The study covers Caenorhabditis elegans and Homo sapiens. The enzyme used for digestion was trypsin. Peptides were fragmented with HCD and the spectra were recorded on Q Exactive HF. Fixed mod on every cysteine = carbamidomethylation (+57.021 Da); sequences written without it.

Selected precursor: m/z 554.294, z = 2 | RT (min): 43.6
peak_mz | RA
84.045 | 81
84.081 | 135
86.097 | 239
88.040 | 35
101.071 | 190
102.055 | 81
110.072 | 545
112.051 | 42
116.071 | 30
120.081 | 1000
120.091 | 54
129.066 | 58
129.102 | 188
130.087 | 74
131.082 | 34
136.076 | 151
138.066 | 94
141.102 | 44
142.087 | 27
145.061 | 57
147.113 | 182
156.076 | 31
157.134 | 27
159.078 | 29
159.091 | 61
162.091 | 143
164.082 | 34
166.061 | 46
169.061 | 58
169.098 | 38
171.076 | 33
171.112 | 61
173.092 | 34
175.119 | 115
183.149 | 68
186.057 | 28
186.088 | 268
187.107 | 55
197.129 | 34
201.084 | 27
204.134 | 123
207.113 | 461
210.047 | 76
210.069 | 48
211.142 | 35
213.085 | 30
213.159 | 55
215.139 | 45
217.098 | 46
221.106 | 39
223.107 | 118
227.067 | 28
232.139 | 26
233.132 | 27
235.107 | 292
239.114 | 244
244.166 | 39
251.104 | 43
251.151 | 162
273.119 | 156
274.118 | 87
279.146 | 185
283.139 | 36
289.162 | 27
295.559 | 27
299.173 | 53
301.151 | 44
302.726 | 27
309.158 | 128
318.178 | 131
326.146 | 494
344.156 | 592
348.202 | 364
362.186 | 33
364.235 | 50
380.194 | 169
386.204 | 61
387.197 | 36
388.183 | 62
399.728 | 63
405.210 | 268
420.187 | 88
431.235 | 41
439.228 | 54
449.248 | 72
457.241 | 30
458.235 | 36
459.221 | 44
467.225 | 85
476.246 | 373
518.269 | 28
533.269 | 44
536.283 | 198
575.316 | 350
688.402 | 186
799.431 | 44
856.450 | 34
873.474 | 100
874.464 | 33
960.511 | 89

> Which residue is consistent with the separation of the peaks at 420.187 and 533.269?
The step is 113.082; leucine or isoleucine (L/I) has residue mass 113.084 and matches it.

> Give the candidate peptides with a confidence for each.
#1 FSGQIVASNGK - very high, 99%

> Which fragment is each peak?
imm(F) 120.081, a2 207.113, y5 476.246, y6 575.316, b2 235.107, y4 405.210, imm(L/I) 86.097, imm(Q) 101.071, y1-H2O 129.102, y7 688.402, y1 147.113, internal SGQ 273.119, imm(K-NH3) 84.081, y3 318.178, y2 204.134, y9 873.474, y10 960.511, b4 420.187, b3-H2O 274.118, imm(Q-NH3) 84.045, y1-NH3 130.087, y8-H2O²⁺ 399.728, y4-NH3 388.183, internal SGQI 386.204, y2-NH3 187.107, internal GQI 299.173, b2-H2O 217.098, y5-NH3 459.221, y8-NH3 799.431, b5 533.269, y3-NH3 301.151, y5-H2O 458.235, y4-H2O 387.197, y9-NH3 856.450

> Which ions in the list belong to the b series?
b2, b4 and b5.